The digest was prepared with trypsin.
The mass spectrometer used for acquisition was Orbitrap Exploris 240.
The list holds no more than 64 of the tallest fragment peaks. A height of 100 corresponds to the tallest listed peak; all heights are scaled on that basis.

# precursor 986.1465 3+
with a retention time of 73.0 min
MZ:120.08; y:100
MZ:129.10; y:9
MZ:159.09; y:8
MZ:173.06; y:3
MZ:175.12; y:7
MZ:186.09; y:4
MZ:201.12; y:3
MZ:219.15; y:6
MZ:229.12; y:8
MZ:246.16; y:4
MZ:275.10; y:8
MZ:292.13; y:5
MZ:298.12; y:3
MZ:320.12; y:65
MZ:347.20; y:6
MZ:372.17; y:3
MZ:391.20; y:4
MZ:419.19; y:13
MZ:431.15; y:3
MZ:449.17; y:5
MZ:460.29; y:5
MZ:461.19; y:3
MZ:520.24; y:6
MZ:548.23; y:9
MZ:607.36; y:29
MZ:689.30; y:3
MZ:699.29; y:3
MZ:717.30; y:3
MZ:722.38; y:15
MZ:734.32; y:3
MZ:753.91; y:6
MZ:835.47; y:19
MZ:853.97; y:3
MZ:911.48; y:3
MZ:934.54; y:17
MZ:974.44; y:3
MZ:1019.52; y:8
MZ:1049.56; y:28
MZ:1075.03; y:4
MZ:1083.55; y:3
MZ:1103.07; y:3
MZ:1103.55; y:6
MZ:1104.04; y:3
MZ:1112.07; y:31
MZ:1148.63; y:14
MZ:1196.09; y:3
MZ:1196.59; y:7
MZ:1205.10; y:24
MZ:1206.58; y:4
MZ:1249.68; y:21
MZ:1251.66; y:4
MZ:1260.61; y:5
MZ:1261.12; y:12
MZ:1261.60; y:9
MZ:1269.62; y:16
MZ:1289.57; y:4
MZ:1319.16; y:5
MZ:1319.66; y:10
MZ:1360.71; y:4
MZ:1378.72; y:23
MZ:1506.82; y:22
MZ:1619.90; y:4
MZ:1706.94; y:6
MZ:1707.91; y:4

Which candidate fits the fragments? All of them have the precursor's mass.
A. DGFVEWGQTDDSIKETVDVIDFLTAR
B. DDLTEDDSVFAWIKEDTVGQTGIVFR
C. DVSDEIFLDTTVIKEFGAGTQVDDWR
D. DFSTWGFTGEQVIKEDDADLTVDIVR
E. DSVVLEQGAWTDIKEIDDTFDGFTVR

Answer: A
b and y ions that find a matching peak: 29 for A, 1 for B, 2 for C, 1 for D and 1 for E.

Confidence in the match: 99%
Assignments:
120.08 → imm. F
320.12 → b3
1112.07 → y20 2+
607.36 → y5
1049.56 → y9
1205.10 → y21 2+
1378.72 → y12
1506.82 → y13
1249.68 → y11
835.47 → y7
934.54 → y8
1269.62 → y22 2+
722.38 → y6
1148.63 → y10
419.19 → b4
1319.66 → y23 2+ M+1
548.23 → b5
159.09 → imm. W
229.12 → int(VE)
1019.52 → y18 2+
1196.59 → y21-NH3 2+
175.12 → y1
1103.55 → y20-NH3 2+
1706.94 → y15
753.91 → y13 2+
347.20 → y3
520.24 → a5
460.29 → y4
292.13 → a3
1260.61 → y22-H2O 2+
1319.16 → y23 2+
1075.03 → y19-NH3 2+
391.20 → a4
1619.90 → y14
246.16 → y2
1360.71 → y12-H2O
186.09 → int(GQ)
1196.09 → y21-H2O 2+
173.06 → b2
201.12 → int(SI)
372.17 → int(WGQ)
734.32 → b6
853.97 → y15 2+
911.48 → y16 2+
1083.55 → y19 2+